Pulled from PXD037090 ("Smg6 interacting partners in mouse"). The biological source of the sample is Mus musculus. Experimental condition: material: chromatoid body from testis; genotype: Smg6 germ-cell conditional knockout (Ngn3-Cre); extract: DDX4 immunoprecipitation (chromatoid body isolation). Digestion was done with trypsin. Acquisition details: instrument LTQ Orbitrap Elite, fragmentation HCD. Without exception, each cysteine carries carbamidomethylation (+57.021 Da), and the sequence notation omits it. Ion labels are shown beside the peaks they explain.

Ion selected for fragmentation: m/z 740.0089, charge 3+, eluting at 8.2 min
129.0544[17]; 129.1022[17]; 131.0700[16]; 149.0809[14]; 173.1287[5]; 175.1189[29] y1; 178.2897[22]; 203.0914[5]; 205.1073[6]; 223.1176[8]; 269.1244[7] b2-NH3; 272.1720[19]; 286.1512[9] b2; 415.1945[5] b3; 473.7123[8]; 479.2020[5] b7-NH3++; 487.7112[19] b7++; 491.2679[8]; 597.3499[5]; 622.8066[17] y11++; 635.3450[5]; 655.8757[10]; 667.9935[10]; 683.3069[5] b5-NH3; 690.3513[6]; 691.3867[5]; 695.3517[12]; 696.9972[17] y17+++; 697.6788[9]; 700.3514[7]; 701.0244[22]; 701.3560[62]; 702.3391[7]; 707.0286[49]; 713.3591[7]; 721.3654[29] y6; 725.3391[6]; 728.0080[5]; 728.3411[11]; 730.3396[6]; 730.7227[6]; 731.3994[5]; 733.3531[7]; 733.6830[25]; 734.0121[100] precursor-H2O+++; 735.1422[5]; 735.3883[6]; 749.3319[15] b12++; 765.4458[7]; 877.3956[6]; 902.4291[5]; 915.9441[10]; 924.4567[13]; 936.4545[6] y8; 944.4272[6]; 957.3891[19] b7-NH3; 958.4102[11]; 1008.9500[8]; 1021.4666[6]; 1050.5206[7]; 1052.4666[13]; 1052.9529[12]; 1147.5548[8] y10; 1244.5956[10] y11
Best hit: ERERECNPPNSQPASYQR
Conf.: 0.90
Other candidates: n/a
Formula: C89H140N32O33S
Monoisotopic mass: 2216.9981 Da
Cleavages seen: 8 of 17
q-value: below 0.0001
Protein: Peptidyl-prolyl cis-trans isomerase G (Ppig, A2AR02)
Measured neutral mass: 2217.005 Da
Order not shown by the fragments: R4-N7, P9-N10, S11-Q12, P13-Q17